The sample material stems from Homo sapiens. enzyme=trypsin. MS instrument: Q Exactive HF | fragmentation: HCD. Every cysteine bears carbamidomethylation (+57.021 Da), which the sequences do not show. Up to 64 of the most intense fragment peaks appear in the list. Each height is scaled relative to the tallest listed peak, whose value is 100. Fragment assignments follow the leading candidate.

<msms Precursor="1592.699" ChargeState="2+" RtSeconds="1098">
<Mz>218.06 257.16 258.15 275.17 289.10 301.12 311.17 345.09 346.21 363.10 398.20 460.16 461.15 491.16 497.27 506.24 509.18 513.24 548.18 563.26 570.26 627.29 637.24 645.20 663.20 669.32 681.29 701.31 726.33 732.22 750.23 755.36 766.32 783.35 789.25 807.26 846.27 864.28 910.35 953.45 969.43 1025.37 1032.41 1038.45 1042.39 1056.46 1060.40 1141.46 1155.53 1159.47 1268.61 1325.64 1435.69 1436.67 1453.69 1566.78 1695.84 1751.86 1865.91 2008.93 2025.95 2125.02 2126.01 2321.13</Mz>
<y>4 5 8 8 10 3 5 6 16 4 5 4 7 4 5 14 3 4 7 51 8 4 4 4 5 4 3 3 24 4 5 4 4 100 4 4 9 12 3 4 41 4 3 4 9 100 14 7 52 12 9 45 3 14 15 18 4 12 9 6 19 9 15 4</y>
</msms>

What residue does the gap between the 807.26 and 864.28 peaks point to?
Gap 57.02: glycine (G), residue mass 57.02.

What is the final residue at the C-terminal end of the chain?
K, lysine.

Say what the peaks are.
[(218.06, "internal GC"), (257.16, "y2-H2O"), (258.15, "y2-NH3"), (275.17, "y2"), (289.10, "internal CQ"), (301.12, "internal QGD"), (311.17, "internal GGPV"), (345.09, "b3-H2O"), (346.21, "y3"), (363.10, "b3"), (460.16, "internal CNGQ"), (461.15, "internal CQGD"), (491.16, "b4"), (506.24, "y4"), (548.18, "b5"), (563.26, "y5"), (627.29, "internal PVVCNG"), (645.20, "b6-H2O"), (726.33, "y6"), (732.22, "b7-H2O"), (750.23, "b7"), (766.32, "y7-NH3"), (783.35, "y7"), (789.25, "b8-H2O"), (807.26, "b8"), (846.27, "b9-H2O"), (864.28, "b9"), (969.43, "y8"), (1032.41, "a11"), (1038.45, "y9-H2O"), (1042.39, "b11-H2O"), (1056.46, "y9"), (1060.40, "b11"), (1141.46, "b12-H2O"), (1155.53, "y10"), (1159.47, "b12"), (1268.61, "y11"), (1325.64, "y12"), (1435.69, "y13-H2O"), (1436.67, "y13-NH3"), (1453.69, "y13"), (1566.78, "y14"), (1751.86, "y16"), (1865.91, "y17"), (2125.02, "y19"), (2126.01, "y19 M+1"), (2321.13, "y21")]

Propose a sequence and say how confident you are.
DSCQGDSGGPVVCNGQLQGIVSWGYGCAQK
Match probability: 0.99

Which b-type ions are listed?
b3, b4, b5, b7, b8, b9, b11 and b12.